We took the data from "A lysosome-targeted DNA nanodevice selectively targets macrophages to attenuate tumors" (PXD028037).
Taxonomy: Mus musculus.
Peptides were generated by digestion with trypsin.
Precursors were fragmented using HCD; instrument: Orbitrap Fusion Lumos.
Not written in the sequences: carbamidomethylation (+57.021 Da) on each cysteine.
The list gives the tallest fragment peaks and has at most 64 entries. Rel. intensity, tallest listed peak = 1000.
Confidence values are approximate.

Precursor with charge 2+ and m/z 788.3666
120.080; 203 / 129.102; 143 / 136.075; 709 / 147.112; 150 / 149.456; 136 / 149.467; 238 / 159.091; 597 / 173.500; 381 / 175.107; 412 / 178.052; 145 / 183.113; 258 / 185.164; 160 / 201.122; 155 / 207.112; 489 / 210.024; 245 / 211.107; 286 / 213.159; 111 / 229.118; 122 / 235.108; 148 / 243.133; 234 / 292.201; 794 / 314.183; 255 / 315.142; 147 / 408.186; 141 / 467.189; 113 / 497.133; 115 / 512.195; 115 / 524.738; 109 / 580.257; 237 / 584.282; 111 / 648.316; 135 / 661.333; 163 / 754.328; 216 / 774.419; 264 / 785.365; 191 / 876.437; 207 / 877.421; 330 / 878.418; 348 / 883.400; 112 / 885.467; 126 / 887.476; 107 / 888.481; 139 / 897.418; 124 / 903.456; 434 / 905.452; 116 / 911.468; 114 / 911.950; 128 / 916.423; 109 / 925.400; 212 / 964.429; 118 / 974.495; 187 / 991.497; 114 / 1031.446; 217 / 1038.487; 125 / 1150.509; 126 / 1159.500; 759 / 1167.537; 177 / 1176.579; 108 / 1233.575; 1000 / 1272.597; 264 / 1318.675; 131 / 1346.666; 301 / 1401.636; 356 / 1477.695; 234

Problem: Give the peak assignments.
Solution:
ion	m/z
b_9	1159.50
immonium Y	136.08
immonium W	159.09
a_2	207.11
y_2	175.11
b_11	1401.64
b_10	1272.60
b_9²⁺	580.26
b_8	1031.45
b_6	785.37
b_2	235.11
b_5	648.32
int HMDQ	512.20
b_7	916.42

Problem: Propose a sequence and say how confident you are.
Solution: AYWQVHMDQLEVG (confidence 99%)

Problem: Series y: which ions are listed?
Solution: y2.

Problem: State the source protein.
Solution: Cathepsin D (Ctsd, P18242), residues 266 to 278; the same sequence is also encoded elsewhere (other genes: 1).